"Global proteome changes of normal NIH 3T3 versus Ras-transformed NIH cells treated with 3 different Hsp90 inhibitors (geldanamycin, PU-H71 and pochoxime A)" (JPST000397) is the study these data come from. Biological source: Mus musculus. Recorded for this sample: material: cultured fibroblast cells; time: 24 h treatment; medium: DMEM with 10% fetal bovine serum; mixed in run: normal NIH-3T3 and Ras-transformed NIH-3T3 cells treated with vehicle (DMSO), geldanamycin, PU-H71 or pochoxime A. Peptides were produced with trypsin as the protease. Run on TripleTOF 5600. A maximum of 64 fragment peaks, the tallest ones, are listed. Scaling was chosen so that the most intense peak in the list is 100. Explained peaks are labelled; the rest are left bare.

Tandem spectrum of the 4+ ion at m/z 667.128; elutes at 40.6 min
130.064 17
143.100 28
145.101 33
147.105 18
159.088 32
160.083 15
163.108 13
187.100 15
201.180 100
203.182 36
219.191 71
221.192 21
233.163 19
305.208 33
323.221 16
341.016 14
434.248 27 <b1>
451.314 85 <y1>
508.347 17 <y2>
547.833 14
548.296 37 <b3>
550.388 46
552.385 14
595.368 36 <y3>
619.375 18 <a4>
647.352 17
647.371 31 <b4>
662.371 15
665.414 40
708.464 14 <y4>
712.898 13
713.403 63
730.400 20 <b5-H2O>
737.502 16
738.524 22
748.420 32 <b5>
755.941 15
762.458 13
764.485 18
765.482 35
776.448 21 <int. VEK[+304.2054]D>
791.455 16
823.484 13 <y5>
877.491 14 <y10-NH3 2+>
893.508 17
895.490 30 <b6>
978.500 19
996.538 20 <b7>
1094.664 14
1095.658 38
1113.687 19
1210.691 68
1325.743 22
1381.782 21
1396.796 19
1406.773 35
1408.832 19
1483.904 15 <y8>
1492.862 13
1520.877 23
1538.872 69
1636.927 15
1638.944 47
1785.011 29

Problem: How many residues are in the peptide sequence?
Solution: A total of 16 residues.

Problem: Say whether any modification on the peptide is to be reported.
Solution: Yes, this peptide has an iTRAQ 8-plex tag on the N-terminus, an iTRAQ 8-plex tag on K11 and an iTRAQ 8-plex tag on K16.

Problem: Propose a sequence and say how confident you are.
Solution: [+304.2054]-EGGVTFTWVEK[+304.2054]DISGK[+304.2054]
Estimated confidence: 0.99

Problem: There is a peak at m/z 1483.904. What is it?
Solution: That peak, m/z 1483.904, is y8: the last 8 residues (VEKDISGK), charge 1+.